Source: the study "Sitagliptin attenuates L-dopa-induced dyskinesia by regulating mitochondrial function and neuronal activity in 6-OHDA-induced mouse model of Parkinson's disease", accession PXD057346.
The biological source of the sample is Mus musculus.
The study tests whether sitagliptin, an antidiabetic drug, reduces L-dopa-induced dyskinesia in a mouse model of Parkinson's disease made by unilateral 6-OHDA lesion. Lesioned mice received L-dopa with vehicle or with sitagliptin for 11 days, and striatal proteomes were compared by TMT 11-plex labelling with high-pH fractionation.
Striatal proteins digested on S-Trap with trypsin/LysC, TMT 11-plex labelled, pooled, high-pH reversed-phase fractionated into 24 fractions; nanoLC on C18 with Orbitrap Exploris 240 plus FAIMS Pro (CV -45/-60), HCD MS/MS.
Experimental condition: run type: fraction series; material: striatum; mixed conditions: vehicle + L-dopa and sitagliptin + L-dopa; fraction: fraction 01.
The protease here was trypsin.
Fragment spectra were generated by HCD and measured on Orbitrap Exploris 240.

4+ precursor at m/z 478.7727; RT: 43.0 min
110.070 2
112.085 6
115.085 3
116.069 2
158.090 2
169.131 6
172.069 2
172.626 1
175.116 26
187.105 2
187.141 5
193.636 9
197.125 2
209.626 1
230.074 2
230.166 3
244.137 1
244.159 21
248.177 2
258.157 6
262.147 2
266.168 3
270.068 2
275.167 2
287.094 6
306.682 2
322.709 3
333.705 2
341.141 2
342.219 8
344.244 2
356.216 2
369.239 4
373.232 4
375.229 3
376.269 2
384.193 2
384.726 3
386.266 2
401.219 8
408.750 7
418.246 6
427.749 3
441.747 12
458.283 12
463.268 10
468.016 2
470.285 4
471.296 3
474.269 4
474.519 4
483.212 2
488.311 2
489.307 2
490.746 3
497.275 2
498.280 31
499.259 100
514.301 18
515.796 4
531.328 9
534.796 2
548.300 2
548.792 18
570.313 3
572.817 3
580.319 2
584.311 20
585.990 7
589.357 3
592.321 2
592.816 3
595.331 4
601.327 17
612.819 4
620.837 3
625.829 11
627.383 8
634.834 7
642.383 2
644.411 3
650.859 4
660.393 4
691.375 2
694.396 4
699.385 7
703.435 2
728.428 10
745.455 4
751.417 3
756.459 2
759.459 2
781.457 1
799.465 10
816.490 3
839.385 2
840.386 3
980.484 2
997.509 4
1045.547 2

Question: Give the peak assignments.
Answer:
112.085  immonium R-NH3
158.090  y1-NH3
169.131  PV-CO internal
172.069  GN internal
175.116  y1
193.636  b1^2+
197.125  PV internal
209.626  y3^2+
230.074  ND internal
230.166  cleaved tag
244.137  SR internal
258.157  b2^2+
266.168  y4^2+
287.094  GND internal
306.682  b3^2+
322.709  y5^2+
356.216  b4^2+
373.232  y6^2+
384.726  b5^2+
386.266  b1
401.219  y11^3+
408.750  y7^2+
418.246  y3
441.747  b6^2+
458.283  y8^2+
474.269  prec-H2O^4+
474.519  prec-NH3^4+
483.212  PVGND internal
490.746  b7-NH3^2+
498.280  b2-NH3
499.259  b7^2+
514.301  y4-NH3
515.796  y9^2+
531.328  y4
548.792  b8^2+
572.817  y10^2+
584.311  b9^2+
592.321  y11-H2O^2+
592.816  y11-NH3^2+
595.331  b3-NH3
601.327  y11^2+
625.829  b10-H2O^2+
627.383  y5-NH3
634.834  b10^2+
644.411  y5
650.859  y12^2+
691.375  b11^2+
694.396  b4-NH3
699.385  y13^2+
728.428  y6-NH3
745.455  y6
751.417  b5-NH3
799.465  y7-NH3
816.490  y7
980.484  b7-NH3
997.509  b7

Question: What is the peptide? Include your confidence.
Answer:
1. (tmt)-REPVGNDVATILSRR (99%)